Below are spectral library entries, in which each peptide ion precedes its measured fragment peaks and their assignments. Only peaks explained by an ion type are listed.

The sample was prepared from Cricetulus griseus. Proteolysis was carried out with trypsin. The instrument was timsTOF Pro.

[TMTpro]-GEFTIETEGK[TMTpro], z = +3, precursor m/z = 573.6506
BEGIN PEAKS
1) mz=120.082 int=85 (Imm-F)
2) mz=451.318 int=16 (y1)
3) mz=463.281 int=10 (a2)
4) mz=491.276 int=61 (b2)
5) mz=508.341 int=64 (y2)
6) mz=610.348 int=28 (a3)
7) mz=619.372 int=10 (y3-H2O)
8) mz=637.381 int=16 (y3)
9) mz=638.346 int=77 (b3)
10) mz=711.401 int=13 (a4)
11) mz=721.382 int=62 (b4-H2O)
12) mz=738.432 int=8 (y4)
13) mz=739.390 int=100 (b4)
14) mz=849.450 int=4 (y5-H2O)
15) mz=852.465 int=9 (b5)
16) mz=867.477 int=7 (y5)
17) mz=981.516 int=4 (b6)
END PEAKS
Conf.: 0.99

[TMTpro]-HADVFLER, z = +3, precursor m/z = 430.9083
BEGIN PEAKS
1) mz=110.072 int=100 (Imm-H)
2) mz=120.082 int=77 (Imm-F)
3) mz=175.122 int=4 (y1)
4) mz=221.642 int=2 (b1(2+))
5) mz=305.215 int=4 (tag ion)
6) mz=400.220 int=1 (y3-NH3)
7) mz=414.278 int=6 (a1)
8) mz=417.244 int=2 (y3)
9) mz=442.270 int=5 (b1)
10) mz=513.305 int=1 (b2)
11) mz=564.309 int=3 (y4)
12) mz=663.384 int=2 (y5)
13) mz=778.418 int=1 (y6)
END PEAKS
Conf.: 0.99